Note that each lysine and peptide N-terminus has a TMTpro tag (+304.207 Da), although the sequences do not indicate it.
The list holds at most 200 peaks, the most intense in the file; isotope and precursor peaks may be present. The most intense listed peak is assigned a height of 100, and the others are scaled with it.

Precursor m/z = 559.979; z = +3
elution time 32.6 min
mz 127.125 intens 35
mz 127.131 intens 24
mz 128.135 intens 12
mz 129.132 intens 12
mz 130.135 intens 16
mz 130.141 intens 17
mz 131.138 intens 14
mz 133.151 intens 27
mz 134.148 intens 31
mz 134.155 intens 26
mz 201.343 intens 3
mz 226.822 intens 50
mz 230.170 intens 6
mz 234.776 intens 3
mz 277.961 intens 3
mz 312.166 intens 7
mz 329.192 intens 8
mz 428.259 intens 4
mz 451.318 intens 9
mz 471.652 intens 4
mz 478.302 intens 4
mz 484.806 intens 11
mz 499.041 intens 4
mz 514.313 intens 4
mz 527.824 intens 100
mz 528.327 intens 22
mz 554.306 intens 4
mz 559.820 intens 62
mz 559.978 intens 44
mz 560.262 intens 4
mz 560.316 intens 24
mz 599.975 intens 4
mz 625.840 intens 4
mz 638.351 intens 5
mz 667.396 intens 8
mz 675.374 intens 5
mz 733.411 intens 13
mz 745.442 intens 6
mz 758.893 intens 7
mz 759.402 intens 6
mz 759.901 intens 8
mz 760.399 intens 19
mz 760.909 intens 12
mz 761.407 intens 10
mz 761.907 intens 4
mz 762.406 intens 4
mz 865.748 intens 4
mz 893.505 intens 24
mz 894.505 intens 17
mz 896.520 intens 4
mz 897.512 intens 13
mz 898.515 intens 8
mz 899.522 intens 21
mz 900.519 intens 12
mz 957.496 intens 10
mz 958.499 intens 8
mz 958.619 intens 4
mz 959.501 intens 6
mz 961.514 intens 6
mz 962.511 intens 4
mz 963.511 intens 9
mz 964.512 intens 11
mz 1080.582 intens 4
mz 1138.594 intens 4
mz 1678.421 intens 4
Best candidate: FAHERPAHVPGR
Estimated probability: 90%
Competing matches: none
Modified residues: only the fixed ones; Elemental formula: C69[13C]7H117N23[15N]2O18; Calculated monoisotopic mass: 1676.9184 Da; Share of listed intensity explained: 38%; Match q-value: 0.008; Source protein: ABC transporter ATP-binding protein (Bd1769, Q6MM73); Residues: 135-146; Neutral mass: 1676.915 Da
Marked peaks: reporter at 127.125; reporter at 127.131; reporter at 128.135; reporter at 129.132; reporter at 130.135; reporter at 130.141; reporter at 131.138; reporter at 133.151; reporter at 134.148; reporter at 134.155; y3-17 at 312.166; y3 at 329.192; y4 at 428.259; precursor-17^3+ at 554.306; precursor^3+ at 559.978; precursor^3+ isotope at 560.316; b8^2+ at 625.840; b9^2+ at 675.374; y7 at 733.411; y10-17 at 1138.594

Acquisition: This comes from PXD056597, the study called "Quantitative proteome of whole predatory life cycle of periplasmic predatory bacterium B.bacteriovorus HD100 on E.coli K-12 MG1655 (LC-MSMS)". Derived from Bdellovibrio bacteriovorus HD100. Recorded for this sample: strain: HD100 and K-12 MG1655; material: cell pellet; genotype: wild type; medium: Ca/HEPES buffer. Proteolytic enzyme: trypsin. What were the spectra measured on? Orbitrap Fusion Lumos.